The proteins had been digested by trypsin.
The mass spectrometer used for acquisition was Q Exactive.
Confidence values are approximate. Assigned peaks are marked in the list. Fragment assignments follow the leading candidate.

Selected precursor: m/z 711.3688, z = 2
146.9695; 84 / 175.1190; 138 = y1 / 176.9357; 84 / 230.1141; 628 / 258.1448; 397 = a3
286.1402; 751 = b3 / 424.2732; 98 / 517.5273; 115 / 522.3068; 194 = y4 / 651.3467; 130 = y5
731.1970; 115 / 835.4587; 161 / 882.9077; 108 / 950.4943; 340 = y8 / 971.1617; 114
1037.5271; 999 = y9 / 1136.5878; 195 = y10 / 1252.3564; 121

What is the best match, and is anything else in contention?
DGLVSDAIESFIR (prob. 0.99)

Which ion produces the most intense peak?
You are looking at y9 at m/z 1037.5271, which corresponds to the last 9 residues (SDAIESFIR), charge 1+.

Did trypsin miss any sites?
The peptide contains none.

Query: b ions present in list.
b3.

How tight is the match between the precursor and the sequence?
By calculation the m/z is 711.3672, which means an error of +2.3 ppm.